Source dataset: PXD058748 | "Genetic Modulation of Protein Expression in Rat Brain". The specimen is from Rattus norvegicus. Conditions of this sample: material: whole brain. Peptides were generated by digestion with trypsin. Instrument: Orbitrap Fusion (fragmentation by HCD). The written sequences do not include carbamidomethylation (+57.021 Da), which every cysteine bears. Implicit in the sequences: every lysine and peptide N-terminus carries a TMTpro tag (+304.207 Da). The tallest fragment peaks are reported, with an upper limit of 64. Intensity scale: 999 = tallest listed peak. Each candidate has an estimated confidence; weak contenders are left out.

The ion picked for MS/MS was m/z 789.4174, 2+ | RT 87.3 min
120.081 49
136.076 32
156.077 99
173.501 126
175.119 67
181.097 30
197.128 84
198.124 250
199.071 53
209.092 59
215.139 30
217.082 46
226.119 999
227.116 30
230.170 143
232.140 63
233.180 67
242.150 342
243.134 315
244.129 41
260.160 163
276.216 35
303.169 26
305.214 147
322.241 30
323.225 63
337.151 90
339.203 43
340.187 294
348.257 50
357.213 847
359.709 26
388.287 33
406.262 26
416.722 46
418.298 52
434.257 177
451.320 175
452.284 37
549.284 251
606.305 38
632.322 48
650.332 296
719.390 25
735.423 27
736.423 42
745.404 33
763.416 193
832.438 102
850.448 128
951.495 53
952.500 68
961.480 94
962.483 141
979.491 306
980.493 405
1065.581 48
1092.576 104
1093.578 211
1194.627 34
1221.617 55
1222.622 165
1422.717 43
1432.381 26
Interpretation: EDTLSELEPQL, confident, 99%
Modified residues: only the fixed ones; Formula: C62[13C]7H113N13[15N]2O26; Precursor error: +2.9 ppm; Matched intensity: 67%; Cleavages seen: 9 of 10; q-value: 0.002; Precursor neutral mass: 1576.820 Da
Fragment annotation:
120.081 49 n/a
136.076 32 n/a
156.077 99 n/a
173.501 126 n/a
175.119 67 n/a
181.097 30 n/a
197.128 84 internal-TL-H2O
198.124 250 internal-PQ-CO
199.071 53 internal-DT-H2O
209.092 59 n/a
215.139 30 internal-TL
217.082 46 internal-DT
226.119 999 internal-PQ
227.116 30 n/a
230.170 143 n/a
232.140 63 n/a
233.180 67 n/a
242.150 342 y2-H2O
243.134 315 y2-NH3
244.129 41 n/a
260.160 163 y2
276.216 35 n/a
303.169 26 n/a
305.214 147 cleaved tag
322.241 30 n/a
323.225 63 n/a
337.151 90 n/a
339.203 43 y3-H2O
340.187 294 y3-NH3
348.257 50 n/a
357.213 847 y3
359.709 26 n/a
388.287 33 n/a
406.262 26 a1
416.722 46 n/a
418.298 52 n/a
434.257 177 b1
451.320 175 n/a
452.284 37 n/a
549.284 251 b2
606.305 38 n/a
632.322 48 b3-H2O
650.332 296 b3
719.390 25 n/a
735.423 27 a4
736.423 42 n/a
745.404 33 b4-H2O
763.416 193 b4
832.438 102 b5-H2O
850.448 128 b5
951.495 53 a6
952.500 68 n/a
961.480 94 b6-H2O
962.483 141 n/a
979.491 306 b6
980.493 405 n/a
1065.581 48 n/a
1092.576 104 b7
1093.578 211 n/a
1194.627 34 n/a
1221.617 55 b8
1222.622 165 n/a
1422.717 43 n/a
1432.381 26 n/a